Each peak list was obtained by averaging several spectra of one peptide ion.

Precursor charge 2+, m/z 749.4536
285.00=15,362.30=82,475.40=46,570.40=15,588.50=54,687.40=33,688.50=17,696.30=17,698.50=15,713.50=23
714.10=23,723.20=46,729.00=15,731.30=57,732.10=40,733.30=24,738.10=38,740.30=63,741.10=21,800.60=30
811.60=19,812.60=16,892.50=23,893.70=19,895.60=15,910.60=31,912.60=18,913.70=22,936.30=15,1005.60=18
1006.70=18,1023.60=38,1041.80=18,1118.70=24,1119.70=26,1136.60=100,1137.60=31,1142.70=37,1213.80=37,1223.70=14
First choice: NGLATQLLVLLSQK
Probability: 0.99
Close rivals: none found
Mods: none
Formula: C67H120N18O20
Calculated mass: 1496.8926 Da
Matched intensity: 68%
Protein: THO complex subunit 2 (tho2, Q09779)
Protein positions: 834-847
Taxon: Schizosaccharomyces pombe
Matched peaks: [(362.30, "y3+"), (475.40, "y4+"), (588.50, "y5+"), (687.40, "y6+"), (800.60, "y7+"), (913.70, "y8+"), (1041.80, "y9+"), (1142.70, "y10+"), (1213.80, "y11+"), (285.00, "b3+"), (698.50, "b7+"), (811.60, "b8+"), (910.60, "b9+"), (1023.60, "b10+"), (1136.60, "b11+"), (1223.70, "b12+"), (570.40, "y5-H2O+"), (895.60, "y8-H2O+"), (892.50, "b9-H2O+"), (1005.60, "b10-H2O+"), (1118.70, "b11-H2O+"), (1119.70, "b11-NH3+"), (740.30, "parent-H2O++"), (688.50, "y6+ isotope"), (1137.60, "b11+ isotope")]

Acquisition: Sampled organism(s): Schizosaccharomyces pombe. Acquired with CID fragmentation. Fragment m/z values are accurate only to about 0.5.